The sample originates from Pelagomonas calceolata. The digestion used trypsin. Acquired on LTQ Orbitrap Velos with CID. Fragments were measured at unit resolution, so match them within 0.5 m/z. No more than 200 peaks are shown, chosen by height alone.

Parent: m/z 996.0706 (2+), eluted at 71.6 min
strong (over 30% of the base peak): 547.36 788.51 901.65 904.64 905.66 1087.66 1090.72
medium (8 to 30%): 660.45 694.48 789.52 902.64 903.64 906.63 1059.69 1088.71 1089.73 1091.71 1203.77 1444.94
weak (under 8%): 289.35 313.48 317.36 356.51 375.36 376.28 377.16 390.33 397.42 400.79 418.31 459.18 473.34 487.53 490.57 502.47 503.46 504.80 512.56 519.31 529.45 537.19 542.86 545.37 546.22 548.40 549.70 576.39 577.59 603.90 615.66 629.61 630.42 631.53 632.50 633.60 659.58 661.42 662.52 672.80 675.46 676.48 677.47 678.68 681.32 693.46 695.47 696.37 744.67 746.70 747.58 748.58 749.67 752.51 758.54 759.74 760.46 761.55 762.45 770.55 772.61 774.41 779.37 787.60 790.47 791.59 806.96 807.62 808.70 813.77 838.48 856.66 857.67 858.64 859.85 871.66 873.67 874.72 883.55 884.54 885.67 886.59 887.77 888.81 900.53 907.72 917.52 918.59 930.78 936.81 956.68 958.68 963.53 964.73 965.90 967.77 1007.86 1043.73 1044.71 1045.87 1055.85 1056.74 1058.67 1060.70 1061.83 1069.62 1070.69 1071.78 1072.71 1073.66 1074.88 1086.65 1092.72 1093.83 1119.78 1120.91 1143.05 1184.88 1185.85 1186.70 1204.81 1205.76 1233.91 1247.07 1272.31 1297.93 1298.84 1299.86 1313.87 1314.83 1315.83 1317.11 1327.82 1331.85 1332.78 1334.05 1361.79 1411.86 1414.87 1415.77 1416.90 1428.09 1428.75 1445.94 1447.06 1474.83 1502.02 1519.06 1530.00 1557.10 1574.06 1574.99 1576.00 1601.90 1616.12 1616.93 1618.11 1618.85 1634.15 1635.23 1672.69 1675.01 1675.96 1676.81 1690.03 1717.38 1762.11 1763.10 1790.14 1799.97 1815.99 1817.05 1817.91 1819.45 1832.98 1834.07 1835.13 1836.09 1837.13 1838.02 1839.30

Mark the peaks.
376.28: y(1)
377.16: y(1) isotope
418.31: b(2)
519.31: a(3)
547.36: b(3) or y(3)
632.50: a(4)
660.45: b(4)
661.42: b(4) isotope
677.47: y(4)-NH3
694.48: y(4)
695.47: y(4) isotope
760.46: a(5)
787.60: y(11)++
788.51: b(5)
807.62: y(5)
808.70: y(5) isotope
873.67: a(6)
886.59: y(6)-H2O
901.65: b(6)
902.64: b(6) isotope
904.64: y(6)
905.66: y(6) isotope
1059.69: a(7)
1073.66: y(7)-NH3
1087.66: b(7)
1088.71: b(7) isotope
1090.72: y(7)
1091.71: y(7) isotope
1203.77: y(8)
1204.81: y(8) isotope
1297.93: b(9)
1298.84: b(9) isotope
1314.83: y(9)-NH3
1315.83: y(9)-NH3 isotope
1331.85: y(9)
1332.78: y(9) isotope
1444.94: y(10)
1445.94: y(10) isotope

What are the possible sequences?
(+229.16)-STELQLWPIFGNK(+229.16)
Confidence in the match: 99%

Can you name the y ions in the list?
y1, y4, y5, y6, y7, y8, y9, y10 and y11.

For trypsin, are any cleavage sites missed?
None present.